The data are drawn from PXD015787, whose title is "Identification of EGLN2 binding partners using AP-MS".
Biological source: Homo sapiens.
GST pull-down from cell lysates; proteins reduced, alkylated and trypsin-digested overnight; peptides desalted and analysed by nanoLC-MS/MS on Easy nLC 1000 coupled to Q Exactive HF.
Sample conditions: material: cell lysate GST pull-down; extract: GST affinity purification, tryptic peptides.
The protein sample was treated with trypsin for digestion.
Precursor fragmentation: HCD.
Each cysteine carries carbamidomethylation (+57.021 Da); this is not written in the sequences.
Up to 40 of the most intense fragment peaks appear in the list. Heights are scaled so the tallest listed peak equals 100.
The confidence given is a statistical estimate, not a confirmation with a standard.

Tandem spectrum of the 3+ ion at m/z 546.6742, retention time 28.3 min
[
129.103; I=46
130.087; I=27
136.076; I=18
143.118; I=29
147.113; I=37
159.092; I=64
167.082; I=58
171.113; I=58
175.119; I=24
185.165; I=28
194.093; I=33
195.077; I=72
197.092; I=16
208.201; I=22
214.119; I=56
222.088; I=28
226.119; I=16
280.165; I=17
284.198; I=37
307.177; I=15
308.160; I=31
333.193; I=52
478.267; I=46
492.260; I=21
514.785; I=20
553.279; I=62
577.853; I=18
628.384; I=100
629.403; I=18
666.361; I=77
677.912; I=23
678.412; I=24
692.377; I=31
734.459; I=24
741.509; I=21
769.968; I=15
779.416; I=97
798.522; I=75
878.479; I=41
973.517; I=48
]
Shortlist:
1. VALVTGGNKGIGLAIVR [confident]
Modified residues: none
Elemental formula: C73H132N22O20
Theoretical neutral mass: 1636.9988 Da
Matched intensity: 29%
Organism: Homo sapiens
Order not shown by the fragments: G6-K9, I11-V16
Peak identities:
628.384: y13++
798.522: y8
171.113: b2
284.198: b3
143.118: a2
175.119: y1
678.412: y14++ iso1
734.459: y15++
677.912: y14++
741.509: y7
577.853: y12++
769.968: y16++